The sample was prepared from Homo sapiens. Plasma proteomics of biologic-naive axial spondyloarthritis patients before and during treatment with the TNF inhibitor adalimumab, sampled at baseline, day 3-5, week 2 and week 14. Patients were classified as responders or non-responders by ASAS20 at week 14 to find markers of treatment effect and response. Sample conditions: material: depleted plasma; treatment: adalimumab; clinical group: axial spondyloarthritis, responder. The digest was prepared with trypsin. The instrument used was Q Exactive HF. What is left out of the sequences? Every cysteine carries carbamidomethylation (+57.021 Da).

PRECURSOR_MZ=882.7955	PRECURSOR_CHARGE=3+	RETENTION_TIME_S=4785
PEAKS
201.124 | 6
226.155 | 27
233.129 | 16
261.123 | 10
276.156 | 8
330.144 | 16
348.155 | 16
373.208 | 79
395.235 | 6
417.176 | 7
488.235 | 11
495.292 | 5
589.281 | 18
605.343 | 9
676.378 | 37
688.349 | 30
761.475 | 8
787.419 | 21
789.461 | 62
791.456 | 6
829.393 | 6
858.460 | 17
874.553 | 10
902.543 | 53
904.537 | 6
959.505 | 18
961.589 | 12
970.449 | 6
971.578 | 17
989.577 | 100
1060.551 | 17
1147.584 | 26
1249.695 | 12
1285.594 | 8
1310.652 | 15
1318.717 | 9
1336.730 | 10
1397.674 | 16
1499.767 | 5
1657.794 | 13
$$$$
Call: RYTIAALLSPYSYSTTAVVTN(deam)PKE, probability 0.99
Modifications: deamidation on N21 | Matched intensity: 90% | Source protein: Transthyretin (TTR, P02766) | Position in protein: 124-147 | Protein's organism: Homo sapiens
Marked peaks:
y2+ 276.156
y3+ 373.208
y4+ 488.235
y5+ 589.281
y6+ 688.349
y7+ 787.419
y8+ 858.460
y9+ 959.505
y10+ 1060.551
y11+ 1147.584
y12+ 1310.652
y13+ 1397.674
y15+ 1657.794
y15++ 829.393
b5+ 605.343
b6+ 676.378
b7+ 789.461
b7++ 395.235
b8+ 902.543
b9+ 989.577
b9++ 495.292
b11+ 1249.695
b12+ 1336.730
b12-H2O+ 1318.717
a8+ 874.553
int(LS) 201.124
int(PK) 226.155
int(PY-CO) 233.129
int(PY) 261.123
int(SPY-H2O) 330.144
int(SPY) 348.155